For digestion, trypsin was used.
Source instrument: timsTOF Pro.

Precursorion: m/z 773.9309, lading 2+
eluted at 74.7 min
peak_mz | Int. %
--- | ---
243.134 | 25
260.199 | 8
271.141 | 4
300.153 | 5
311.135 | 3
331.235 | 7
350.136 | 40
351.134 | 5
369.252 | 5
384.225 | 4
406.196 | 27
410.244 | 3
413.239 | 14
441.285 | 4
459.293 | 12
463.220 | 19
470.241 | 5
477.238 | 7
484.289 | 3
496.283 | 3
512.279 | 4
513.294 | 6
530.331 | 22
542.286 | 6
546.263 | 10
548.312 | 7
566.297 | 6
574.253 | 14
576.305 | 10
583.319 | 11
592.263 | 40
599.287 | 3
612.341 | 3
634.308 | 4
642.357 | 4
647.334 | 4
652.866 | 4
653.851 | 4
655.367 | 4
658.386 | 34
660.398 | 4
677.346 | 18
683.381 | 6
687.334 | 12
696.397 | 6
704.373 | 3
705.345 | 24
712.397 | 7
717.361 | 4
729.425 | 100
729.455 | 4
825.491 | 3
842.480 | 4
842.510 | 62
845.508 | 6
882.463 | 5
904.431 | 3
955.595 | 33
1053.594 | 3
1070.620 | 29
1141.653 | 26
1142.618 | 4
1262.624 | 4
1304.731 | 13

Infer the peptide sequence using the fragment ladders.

Given a precursor m/z of 773.9309 and a charge of 2+, the neutral mass equals 1545.847 Da.

y series, reading in from the C-terminus, initial value water plus a proton (19.018):
y2 260.199: +241.181 = perhaps K + L/I (order unknown)
y3 331.235: +71.036 = A
y4 459.293: +128.058 = Q
y5 530.331: +71.038 = A
y6 658.386: +128.055 = Q
y7 729.425: +71.039 = A
y8 842.510: +113.085 = L/I
y9 955.595: +113.085 = L/I
y10 1070.620: +115.025 = D
y11 1141.653: +71.033 = A
y12 1304.731: +163.078 = Y
Step from the final y ion to the whole peptide (MH+): 242.12 = perhaps E + L/I, or K + N (order unknown)

For the b series, read from the N-terminus and start from a proton (1.007):
b2 243.134: +242.127 = perhaps E + L/I, or K + N (order unknown)
b3 406.196: +163.062 = Y
b4 477.238: +71.042 = A
b5 592.263: +115.025 = D
b6 705.345: +113.082 = L/I

The steps fix (242.127 Da)YADLLAQAQA(241.181 Da), where a mass stands for residues that they leave open. Read L as L or I.

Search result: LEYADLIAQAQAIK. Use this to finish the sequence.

Gap 242.127 -> LE (242.127)
Gap 241.181 -> IK (241.179)
Peptide mass: 1545.840 Da (calculated).

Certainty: very strong, 99%
Explained peaks:
* 243.134 = b2
* 260.199 = y2
* 271.141 = internal AQA
* 300.153 = internal ADL
* 331.235 = y3
* 350.136 = internal YAD
* 384.225 = internal IAQA
* 406.196 = b3
* 413.239 = internal ADLI
* 441.285 = y4-H2O
* 459.293 = y4
* 463.220 = internal YADL
* 477.238 = b4
* 530.331 = y5
* 574.253 = b5-H2O
* 592.263 = b5
* 652.866 = y12++
* 658.386 = y6
* 687.334 = b6-H2O
* 705.345 = b6
* 712.397 = y7-NH3
* 729.425 = y7
* 825.491 = y8-NH3
* 842.510 = y8
* 955.595 = y9
* 1053.594 = y10-NH3
* 1070.620 = y10
* 1141.653 = y11
* 1304.731 = y12